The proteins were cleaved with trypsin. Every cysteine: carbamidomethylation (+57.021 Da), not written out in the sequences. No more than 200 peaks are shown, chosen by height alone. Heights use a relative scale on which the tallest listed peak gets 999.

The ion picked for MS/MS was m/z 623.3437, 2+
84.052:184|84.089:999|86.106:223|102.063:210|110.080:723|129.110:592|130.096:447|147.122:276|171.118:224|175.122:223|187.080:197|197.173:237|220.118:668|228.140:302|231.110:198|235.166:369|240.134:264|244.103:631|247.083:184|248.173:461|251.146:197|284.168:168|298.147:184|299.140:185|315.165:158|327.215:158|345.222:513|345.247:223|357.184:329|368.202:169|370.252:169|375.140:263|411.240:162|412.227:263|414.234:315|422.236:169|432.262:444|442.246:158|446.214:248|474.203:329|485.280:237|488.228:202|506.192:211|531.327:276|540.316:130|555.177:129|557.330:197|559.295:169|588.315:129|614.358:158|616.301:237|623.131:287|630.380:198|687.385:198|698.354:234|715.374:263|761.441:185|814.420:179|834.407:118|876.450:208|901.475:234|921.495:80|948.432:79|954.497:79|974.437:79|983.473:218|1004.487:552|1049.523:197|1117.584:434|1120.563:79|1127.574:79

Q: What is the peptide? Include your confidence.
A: KLGADMVVSPTK
Certainty: 0.99
Alternative assignments: nothing close

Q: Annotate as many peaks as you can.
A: 630.380 -> y6 | 876.450 -> y8 | 1004.487 -> y10 | 1117.584 -> y11 | 559.295 -> y11^2+ | 616.301 -> b6 | 715.374 -> b7 | 901.475 -> b9 | 414.234 -> y4-18 | 698.354 -> b7-17 | 588.315 -> a6 | 687.385 -> a7

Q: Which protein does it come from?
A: Potassium channel protein (EGV97_02945, A0A1V3A3V3, Helicobacter pylori), residues 250 to 261; it is shared, with other genes numbering 24.